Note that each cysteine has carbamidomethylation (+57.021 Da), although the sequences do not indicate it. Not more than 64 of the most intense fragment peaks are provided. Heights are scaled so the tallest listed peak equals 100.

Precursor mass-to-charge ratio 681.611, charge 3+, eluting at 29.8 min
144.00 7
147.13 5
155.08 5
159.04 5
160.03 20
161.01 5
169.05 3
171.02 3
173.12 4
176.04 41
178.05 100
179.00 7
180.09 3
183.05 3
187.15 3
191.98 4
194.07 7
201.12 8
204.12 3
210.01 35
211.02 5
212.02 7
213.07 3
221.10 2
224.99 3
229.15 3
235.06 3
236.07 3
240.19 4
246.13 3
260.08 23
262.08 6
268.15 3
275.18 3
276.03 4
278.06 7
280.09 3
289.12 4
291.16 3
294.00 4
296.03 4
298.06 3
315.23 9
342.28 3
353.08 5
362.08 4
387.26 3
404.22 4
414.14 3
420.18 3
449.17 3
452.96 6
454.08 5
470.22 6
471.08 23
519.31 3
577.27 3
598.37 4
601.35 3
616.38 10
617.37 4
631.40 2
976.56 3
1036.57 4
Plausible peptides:
1. CCQAGCATVCQMPN(deam)EKK 85%
2. something unlisted 15%
Mods: deamidation on N14
Monoisotopic mass: 2041.8148 Da
Explained intensity: 12%
Residues the ladder does not order: C1-Q3, A4-G5, C6-M12
Explained peaks:
147.13 → y1
260.08 → y4++
275.18 → y2
404.22 → y3
449.17 → b3
519.31 → y4
577.27 → b5
616.38 → y5
617.37 → y5 isotope

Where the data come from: Protease for the digest: trypsin. Fragmentation method: HCD. Fragment m/z values are accurate only to about 0.5.